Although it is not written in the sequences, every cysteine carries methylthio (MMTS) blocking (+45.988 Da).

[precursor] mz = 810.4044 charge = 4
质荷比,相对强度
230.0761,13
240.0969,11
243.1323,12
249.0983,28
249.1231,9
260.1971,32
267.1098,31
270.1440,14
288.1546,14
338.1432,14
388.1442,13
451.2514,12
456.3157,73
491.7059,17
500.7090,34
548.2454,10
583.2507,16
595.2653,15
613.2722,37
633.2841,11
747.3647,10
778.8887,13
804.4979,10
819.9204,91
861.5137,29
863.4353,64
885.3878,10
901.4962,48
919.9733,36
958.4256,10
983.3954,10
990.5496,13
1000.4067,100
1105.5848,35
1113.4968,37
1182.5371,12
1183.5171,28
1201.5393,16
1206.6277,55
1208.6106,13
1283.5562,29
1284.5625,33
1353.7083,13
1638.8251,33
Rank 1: EHAFQGTNDLSTVLSPSTFTDEGGYKPVLK
Posterior probability: 0.99
Could also be: none
Formula: C144H220N36O49
Monoisotopic mass: 3237.5830 Da
Precursor error: +1.7 ppm
Matched intensity: 85%
Bond coverage: 17 of 29
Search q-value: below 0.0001
Precursor neutral mass: 3237.588 Da
Ions assigned: internal ND 230.0761, b(2)-18 249.0983, internal TF 249.1231, y(2) 260.1971, b(2) 267.1098, internal STV-18 270.1440, internal STV 288.1546, b(3) 338.1432, internal GTND 388.1442, y(4) 456.3157, b(9)-18(2+) 491.7059, b(9)(2+) 500.7090, b(10)-18(2+) 548.2454, b(5)-18 595.2653, b(5) 613.2722, y(7) 804.4979, y(15)(2+) 819.9204, y(8) 861.5137, y(16)(2+) 863.4353, b(8) 885.3878, y(17)(2+) 919.9733, b(9)-17 983.3954, y(9) 990.5496, b(9) 1000.4067, y(10) 1105.5848, b(10) 1113.4968, b(11)-18 1182.5371, b(11)-17 1183.5171, y(11) 1206.6277, b(12)-18 1283.5562, b(12)-17 1284.5625, y(12) 1353.7083, y(15) 1638.8251

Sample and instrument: Sample: Saccharomyces cerevisiae. Recorded for this sample: material: whole cell lysate, affinity pulldown eluate; medium: YPD; time: mid-exponential phase. Proteins were subjected to digestion with trypsin. Acquisition instrument: Q Exactive.